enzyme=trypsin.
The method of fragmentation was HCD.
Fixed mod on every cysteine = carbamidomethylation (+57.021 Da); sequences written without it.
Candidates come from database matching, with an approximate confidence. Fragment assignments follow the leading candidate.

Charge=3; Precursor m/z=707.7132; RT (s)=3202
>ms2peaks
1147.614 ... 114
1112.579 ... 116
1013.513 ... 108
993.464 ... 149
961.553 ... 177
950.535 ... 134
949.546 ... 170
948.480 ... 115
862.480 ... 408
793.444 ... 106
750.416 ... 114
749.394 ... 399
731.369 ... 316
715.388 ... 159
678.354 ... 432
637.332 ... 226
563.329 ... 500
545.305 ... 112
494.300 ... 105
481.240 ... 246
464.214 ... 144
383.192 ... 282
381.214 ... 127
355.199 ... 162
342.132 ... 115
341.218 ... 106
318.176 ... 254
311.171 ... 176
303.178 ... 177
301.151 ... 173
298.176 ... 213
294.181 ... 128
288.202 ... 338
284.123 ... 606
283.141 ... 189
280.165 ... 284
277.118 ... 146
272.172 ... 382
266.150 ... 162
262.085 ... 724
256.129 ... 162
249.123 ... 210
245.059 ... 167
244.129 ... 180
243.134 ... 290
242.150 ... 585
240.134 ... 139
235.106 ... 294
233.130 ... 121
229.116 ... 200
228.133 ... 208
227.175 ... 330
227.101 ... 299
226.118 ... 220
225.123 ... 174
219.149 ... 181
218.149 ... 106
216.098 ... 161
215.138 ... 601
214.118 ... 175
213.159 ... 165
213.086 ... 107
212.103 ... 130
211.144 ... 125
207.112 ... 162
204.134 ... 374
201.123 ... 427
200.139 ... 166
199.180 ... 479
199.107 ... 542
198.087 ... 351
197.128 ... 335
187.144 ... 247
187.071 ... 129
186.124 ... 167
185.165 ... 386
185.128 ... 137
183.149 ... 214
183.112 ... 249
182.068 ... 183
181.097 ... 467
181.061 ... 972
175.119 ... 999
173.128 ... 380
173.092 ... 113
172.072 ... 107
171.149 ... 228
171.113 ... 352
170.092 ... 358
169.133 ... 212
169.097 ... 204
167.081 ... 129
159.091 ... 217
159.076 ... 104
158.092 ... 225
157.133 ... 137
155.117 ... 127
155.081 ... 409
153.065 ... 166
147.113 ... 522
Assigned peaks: 147.113 -> y1, 218.149 -> y2, 381.214 -> y3, 494.300 -> y4, 948.480 -> y8, 243.134 -> b2, 200.139 -> y2-H2O, 201.123 -> y2-NH3, 225.123 -> b2-H2O, 215.138 -> a2
Proposed peptides:
1. LEPTVVLSK(carb)YTHTDIYAK 35%
Precursor neutral mass: 2120.118 Da